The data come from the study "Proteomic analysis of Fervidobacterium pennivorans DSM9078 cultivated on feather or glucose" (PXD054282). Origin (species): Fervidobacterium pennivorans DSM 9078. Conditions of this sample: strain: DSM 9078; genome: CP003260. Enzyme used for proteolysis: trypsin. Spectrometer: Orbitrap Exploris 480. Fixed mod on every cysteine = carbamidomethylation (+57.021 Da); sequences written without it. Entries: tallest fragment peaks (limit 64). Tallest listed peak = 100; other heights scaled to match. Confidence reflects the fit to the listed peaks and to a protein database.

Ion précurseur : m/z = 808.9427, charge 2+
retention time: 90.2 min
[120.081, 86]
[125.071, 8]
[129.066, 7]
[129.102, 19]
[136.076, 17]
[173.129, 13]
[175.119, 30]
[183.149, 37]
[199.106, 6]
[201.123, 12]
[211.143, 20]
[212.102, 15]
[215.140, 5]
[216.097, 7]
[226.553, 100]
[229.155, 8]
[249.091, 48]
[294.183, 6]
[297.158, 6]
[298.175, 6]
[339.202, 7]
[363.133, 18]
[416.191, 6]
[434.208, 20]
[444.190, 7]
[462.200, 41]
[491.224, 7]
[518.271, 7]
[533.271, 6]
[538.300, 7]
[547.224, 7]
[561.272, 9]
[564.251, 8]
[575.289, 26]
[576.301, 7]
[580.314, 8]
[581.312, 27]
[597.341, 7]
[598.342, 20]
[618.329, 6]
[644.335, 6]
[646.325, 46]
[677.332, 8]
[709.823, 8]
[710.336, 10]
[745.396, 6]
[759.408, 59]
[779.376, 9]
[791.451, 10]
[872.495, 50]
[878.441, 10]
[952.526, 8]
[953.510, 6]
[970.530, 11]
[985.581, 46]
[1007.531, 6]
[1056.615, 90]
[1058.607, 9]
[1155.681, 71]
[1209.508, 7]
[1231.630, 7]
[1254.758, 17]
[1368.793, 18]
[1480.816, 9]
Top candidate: M(+15.99)TNVVALILAGGQGTR
Confidence: high
Could also be: none found
PTMs: oxidation on M1
Monoisotopic mass: 1615.8716 Da
Precursor error: -0.5 ppm
Bonds covered: 11 of 15
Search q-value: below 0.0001
Protein's organism: Fervidobacterium pennivorans
Order not fixed by the main ion series: M1-T2, G12-T15
Fragment annotation: 129.066 internal AG, 175.119 y1, 216.097 internal TN, 249.091 b2, 363.133 b3, 434.208 a4, 444.190 b4-H2O, 462.200 b4, 518.271 y5, 533.271 a5, 561.272 b5, 575.289 y6, 646.325 y7, 745.396 b7, 759.408 y8, 872.495 y9, 985.581 y10, 1056.615 y11, 1155.681 y12, 1254.758 y13, 1368.793 y14